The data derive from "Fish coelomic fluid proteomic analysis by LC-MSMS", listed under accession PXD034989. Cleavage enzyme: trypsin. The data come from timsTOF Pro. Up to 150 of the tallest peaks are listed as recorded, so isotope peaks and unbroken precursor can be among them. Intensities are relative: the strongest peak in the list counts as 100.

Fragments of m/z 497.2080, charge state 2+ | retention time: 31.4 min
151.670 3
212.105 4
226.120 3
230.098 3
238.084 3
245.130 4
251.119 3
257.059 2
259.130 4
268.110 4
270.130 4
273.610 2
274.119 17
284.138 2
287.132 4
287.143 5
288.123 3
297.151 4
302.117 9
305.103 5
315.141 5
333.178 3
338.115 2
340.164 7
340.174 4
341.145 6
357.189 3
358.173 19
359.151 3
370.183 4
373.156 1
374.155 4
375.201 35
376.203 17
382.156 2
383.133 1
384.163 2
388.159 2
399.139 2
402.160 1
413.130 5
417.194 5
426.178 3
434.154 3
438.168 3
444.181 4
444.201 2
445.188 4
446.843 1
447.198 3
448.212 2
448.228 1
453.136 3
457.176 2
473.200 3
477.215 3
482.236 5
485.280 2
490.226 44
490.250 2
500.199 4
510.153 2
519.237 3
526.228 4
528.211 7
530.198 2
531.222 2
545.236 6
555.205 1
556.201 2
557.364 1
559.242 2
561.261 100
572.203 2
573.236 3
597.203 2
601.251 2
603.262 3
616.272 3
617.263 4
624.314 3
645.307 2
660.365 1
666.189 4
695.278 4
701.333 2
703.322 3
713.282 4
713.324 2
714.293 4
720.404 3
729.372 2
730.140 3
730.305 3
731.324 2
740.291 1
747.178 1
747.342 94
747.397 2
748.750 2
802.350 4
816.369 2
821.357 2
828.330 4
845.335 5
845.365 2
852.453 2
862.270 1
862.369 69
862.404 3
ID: MDWADAER
Match confidence: 99%
Modified residues: none; Chemical formula: C41H60N12O15S; Calculated mass: 992.4022 Da; Precursor mass error: -0.7 ppm; Matched intensity: 56%; Backbone bonds with an ion: 5 of 7; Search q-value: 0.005; Observed mass: 992.401 Da; Residues whose order the peaks leave open: A6-R8
Annotated peaks: 287.13: y2-NH3 | 357.19: y3-H2O | 358.17: y3-NH3 | 375.20: y3 | 376.20: y3 isotope | 473.20: y4-NH3 | 490.23: y4 | 561.26: y5 | 747.34: y6 | 845.34: y7-NH3 | 862.37: y7